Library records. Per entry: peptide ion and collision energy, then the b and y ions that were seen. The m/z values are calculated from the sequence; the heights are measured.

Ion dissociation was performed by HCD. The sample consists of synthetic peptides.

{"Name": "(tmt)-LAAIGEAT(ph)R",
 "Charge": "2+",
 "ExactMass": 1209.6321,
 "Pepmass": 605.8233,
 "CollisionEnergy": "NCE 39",
 "mass_to_charge": [175.119,343.254,414.291,485.328,598.413,655.434,784.477,855.514,1036.528],
 "intensity": [65,76,59,100,52,45,60,9,11],
 "ion": ["y1","b1","b2","b3","b4","b5","b6","b7","b8"]}

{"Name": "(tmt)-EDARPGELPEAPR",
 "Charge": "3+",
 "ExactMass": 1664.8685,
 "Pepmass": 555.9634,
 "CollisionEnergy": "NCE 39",
 "mass_to_charge": [175.119,272.172,285.156,341.698,343.209,351.193,359.213,428.230,472.251,474.240,483.256,492.751,545.277,549.293,561.307,569.304,596.825,597.819,654.339,662.341,682.388,697.859,701.378,746.386,811.431,868.452,965.505],
 "intensity": [22,10,11,1,39,23,10,2,4,80,6,20,9,16,2,38,100,15,5,46,12,13,1,3,3,4,20],
 "ion": ["y1","y2","y5(2+)","y6(2+)","y3","b4(2+)","b1","b6(2+)","y4","b2","y9(2+)","b7(2+)","b3","b8(2+)","y10(2+)","y5","y11(2+)","b9(2+)","y12(2+)","b10(2+)","y6","b11(2+)","b4","b12(2+)","y7","y8","y9"]}

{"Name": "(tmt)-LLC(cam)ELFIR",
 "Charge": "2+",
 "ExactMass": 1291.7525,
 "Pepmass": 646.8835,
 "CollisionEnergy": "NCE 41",
 "mass_to_charge": [175.119,288.203,343.254,435.271,456.338,548.355,616.369,677.398,745.412,837.429,858.496,950.513,1005.564],
 "intensity": [76,9,40,8,30,31,27,7,100,17,55,29,18],
 "ion": ["y1","y2","b1","y3","b2","y4","b3","y5","b4","y6","b5","y7","b6"]}

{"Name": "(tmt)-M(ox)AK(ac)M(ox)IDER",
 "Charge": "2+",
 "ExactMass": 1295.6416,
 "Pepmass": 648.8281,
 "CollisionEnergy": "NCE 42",
 "mass_to_charge": [175.119,304.162,377.206,419.188,448.243,532.273,618.348,920.451,993.495],
 "intensity": [27,100,2,2,1,1,3,1,1],
 "ion": ["y1","y2","b1","y3","b2","y4","b3","y7","b6"]}

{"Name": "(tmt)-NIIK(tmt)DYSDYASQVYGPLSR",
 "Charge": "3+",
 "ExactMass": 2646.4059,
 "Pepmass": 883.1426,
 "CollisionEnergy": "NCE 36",
 "mass_to_charge": [175.119,262.151,344.213,457.297,464.323,472.288,521.837,529.309,570.381,603.368,646.884,692.373,704.398,785.930,791.441,821.448,864.964,919.500,928.993,978.528,1006.532,1039.523,1060.059,1077.569,1088.570,1096.065,1152.607,1237.154,1240.632,1355.659,1442.691,1605.754,1720.781],
 "intensity": [16,4,20,20,8,8,88,20,12,12,8,32,100,28,16,28,20,12,32,24,24,8,8,20,8,12,8,12,52,8,12,24,8],
 "ion": ["y1","y2","b1","b2","b4(2+)","y4","b5(2+)","y5","b3","b6(2+)","b7(2+)","y6","b8(2+)","b9(2+)","y7","b10(2+)","b11(2+)","y8","b12(2+)","b13(2+)","y9","y16(2+)","b14(2+)","y10","b15(2+)","y17(2+)","y18(2+)","b18(2+)","y11","y12","y13","y14","y15"]}

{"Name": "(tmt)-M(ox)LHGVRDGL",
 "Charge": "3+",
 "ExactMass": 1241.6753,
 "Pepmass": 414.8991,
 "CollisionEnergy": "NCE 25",
 "mass_to_charge": [132.102,308.674,314.178,342.689,377.206,392.223,433.746,460.251,490.290,556.298,559.320,616.341,753.400],
 "intensity": [5,1,27,8,91,2,1,6,21,2,13,100,4],
 "ion": ["y1","y6(2+)","b3(2+)","b4(2+)","b1","b5(2+)","y8(2+)","y4","b2","b8(2+)","y5","y6","y7"]}

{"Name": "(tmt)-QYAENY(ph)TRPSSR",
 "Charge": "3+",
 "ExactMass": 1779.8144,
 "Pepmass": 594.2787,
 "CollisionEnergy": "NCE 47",
 "mass_to_charge": [175.119,223.622,262.151,301.672,349.183,352.196,358.229,446.236,473.711,521.292,530.732,592.329,712.304,721.372,835.415,946.414],
 "intensity": [52,4,10,6,14,6,100,96,2,67,5,44,4,25,15,3],
 "ion": ["y1","y4(2+)","y2","y5(2+)","y3","y6(2+)","b1","y4","y7(2+)","b2","y8(2+)","b3","y11(2+)","b4","b5","y7"]}

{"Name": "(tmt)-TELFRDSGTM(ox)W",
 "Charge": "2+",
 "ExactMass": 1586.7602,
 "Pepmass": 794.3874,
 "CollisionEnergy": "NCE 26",
 "mass_to_charge": [205.097,331.218,352.133,438.761,453.180,460.260,496.274,568.301,573.345,597.234,618.825,692.342,720.413,868.362,876.514,991.541,1015.430,1078.573,1128.514,1236.642,1257.557,1383.678],
 "intensity": [9,19,20,9,4,40,100,4,19,11,25,87,17,5,5,15,9,4,18,11,12,3],
 "ion": ["y1","b1","y2","b5(2+)","y3","b2","b6(2+)","b8(2+)","b3","y5","b9(2+)","b10(2+)","b4","y7","b5","b6","y8","b7","y9","b9","y10","b10"]}

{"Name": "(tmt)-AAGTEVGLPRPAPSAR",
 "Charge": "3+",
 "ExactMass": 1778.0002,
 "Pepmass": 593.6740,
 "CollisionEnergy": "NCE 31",
 "mass_to_charge": [175.119,246.156,299.669,301.207,372.244,426.246,429.266,430.241,482.788,501.278,530.314,560.833,591.346,598.331,625.354,659.356,675.391,675.878,704.389,739.907,758.425,767.433,802.952,815.446,928.530],
 "intensity": [56,3,2,16,7,9,3,4,2,3,6,100,27,34,2,64,15,15,22,33,13,21,57,52,24],
 "ion": ["y1","y2","y6(2+)","b1","b2","y8(2+)","b3","y4","y9(2+)","y5","b4","y11(2+)","b10(2+)","y6","y12(2+)","b5","b12(2+)","y13(2+)","y14(2+)","y15(2+)","b6","b14(2+)","b15(2+)","b7","b8"]}

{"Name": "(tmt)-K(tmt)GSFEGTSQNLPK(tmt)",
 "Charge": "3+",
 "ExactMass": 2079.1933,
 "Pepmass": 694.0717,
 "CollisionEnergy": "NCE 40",
 "mass_to_charge": [237.168,294.218,322.728,366.244,376.276,439.779,473.328,504.300,532.811,583.335,586.413,587.428,626.851,644.450,690.880,700.456,731.482,747.901,828.514,878.550,915.546,1007.593,1064.614,1165.662,1252.694,1494.795],
 "intensity": [7,2,2,9,26,5,100,20,17,14,7,7,11,2,11,5,3,10,1,2,1,4,3,2,2,2],
 "ion": ["y2(2+)","b1(2+)","b2(2+)","b3(2+)","y1","b4(2+)","y2","b5(2+)","b6(2+)","b7(2+)","y3","b1","b8(2+)","b2","b9(2+)","y4","b3","b10(2+)","y5","b4","y6","b5","b6","b7","b8","b10"]}

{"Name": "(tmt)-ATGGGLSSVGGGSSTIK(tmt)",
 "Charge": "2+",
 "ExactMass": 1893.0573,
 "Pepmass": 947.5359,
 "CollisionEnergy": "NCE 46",
 "mass_to_charge": [301.207,376.276,402.255,459.276,489.360,516.298,573.319,590.407,677.440,686.403,764.472,773.435,821.493,860.468,878.514,935.536,959.536,1016.557,1034.604,1073.579,1130.600,1208.668,1217.632],
 "intensity": [100,93,41,30,24,43,89,11,8,39,3,33,3,20,3,8,4,6,2,3,2,1,1],
 "ion": ["b1","y1","b2","b3","y2","b4","b5","y3","y4","b6","y5","b7","y6","b8","y7","y8","b9","b10","y9","b11","b12","y11","b13"]}